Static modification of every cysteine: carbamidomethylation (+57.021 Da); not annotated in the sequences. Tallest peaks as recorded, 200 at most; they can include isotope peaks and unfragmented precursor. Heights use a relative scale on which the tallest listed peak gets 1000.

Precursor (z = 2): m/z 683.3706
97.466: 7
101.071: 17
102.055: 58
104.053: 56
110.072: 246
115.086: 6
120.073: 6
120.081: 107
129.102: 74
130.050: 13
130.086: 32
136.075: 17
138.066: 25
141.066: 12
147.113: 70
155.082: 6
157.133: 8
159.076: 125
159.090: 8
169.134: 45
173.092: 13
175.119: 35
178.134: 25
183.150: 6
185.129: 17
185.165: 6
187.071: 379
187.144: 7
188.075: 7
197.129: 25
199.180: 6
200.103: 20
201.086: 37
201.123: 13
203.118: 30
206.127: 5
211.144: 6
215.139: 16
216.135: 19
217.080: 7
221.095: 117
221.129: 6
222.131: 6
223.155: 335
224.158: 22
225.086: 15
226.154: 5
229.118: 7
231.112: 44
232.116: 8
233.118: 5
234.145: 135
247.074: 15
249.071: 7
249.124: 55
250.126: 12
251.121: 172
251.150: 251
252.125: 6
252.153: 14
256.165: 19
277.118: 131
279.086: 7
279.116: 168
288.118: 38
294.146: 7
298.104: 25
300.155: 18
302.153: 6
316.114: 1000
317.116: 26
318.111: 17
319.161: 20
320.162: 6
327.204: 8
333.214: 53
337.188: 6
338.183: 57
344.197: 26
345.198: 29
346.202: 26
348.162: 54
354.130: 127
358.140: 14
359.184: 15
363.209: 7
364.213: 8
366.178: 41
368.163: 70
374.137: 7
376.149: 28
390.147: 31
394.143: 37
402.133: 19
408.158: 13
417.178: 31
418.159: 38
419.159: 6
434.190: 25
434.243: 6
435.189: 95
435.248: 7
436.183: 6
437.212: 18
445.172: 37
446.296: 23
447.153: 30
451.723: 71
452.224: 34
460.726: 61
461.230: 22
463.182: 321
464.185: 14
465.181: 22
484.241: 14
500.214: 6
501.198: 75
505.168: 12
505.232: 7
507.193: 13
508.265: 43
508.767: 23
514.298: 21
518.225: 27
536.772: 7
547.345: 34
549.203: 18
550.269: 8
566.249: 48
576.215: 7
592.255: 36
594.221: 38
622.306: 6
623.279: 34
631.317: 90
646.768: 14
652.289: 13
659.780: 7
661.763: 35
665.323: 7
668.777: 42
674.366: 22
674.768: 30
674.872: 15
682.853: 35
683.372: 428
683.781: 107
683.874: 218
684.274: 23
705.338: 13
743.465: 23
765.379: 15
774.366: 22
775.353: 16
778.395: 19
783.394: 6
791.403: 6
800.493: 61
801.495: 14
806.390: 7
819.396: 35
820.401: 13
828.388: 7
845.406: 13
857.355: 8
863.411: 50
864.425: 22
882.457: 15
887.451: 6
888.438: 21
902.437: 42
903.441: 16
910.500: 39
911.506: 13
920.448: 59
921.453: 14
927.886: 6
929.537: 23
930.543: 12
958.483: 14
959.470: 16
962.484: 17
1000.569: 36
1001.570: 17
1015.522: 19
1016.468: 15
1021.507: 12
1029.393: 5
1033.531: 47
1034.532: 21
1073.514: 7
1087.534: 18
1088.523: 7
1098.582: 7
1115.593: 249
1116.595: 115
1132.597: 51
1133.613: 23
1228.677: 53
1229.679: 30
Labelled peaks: {"147.113": "y1", "234.145": "y2", "333.214": "y3", "446.296": "y4", "547.345": "y5", "743.465": "y7", "800.493": "y8", "929.537": "y9", "1000.569": "y10", "1115.593": "y11", "1228.677": "y12", "251.150": "b2", "366.178": "b3", "437.212": "b4", "623.279": "b6", "819.396": "b8", "920.448": "b9", "460.726": "b9++", "1033.531": "b10", "1132.597": "b11", "129.102": "y1-H2O", "130.086": "y1-NH3", "216.135": "y2-H2O", "348.162": "b3-H2O", "902.437": "b9-H2O", "451.723": "b9-H2O++", "1015.522": "b10-H2O", "508.265": "b10-H2O++", "223.155": "a2", "338.183": "a3", "791.403": "a8", "674.366": "precursor-H2O++", "683.372": "precursor++", "298.104": "internal-DAE-H2O", "300.155": "internal-IDA", "316.114": "internal-DAE", "102.055": "Imm-E", "110.072": "Imm-H", "224.158": "a2 isotope", "252.153": "b2 isotope", "317.116": "internal-DAE isotope", "452.224": "b9-H2O++ isotope", "461.230": "b9++ isotope", "508.767": "b10-H2O++ isotope", "674.872": "precursor-H2O++ isotope", "683.874": "precursor++ isotope", "801.495": "y8 isotope", "820.401": "b8 isotope", "903.441": "b9-H2O isotope", "921.453": "b9 isotope", "930.543": "y9 isotope", "1001.570": "y10 isotope", "1034.532": "b10 isotope", "1116.595": "y11 isotope", "1229.679": "y12 isotope"}
Peptide candidates:
1. HIDAEGPVTLVSK, 99%
Modifications: none; Elemental formula: C60H100N16O20; Calculated mass: 1364.7300 Da; Error: -2.4 ppm; Explained intensity: 51%; Backbone bonds with an ion: 11 of 12; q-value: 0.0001; Neutral mass: 1364.727 Da; Order not shown by the fragments: P7-V8

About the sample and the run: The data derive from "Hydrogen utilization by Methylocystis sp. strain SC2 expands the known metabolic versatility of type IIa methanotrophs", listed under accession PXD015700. This sample is of Methylocystis hydrogenophila origin. Digested with trypsin. The measurements were made on Q Exactive.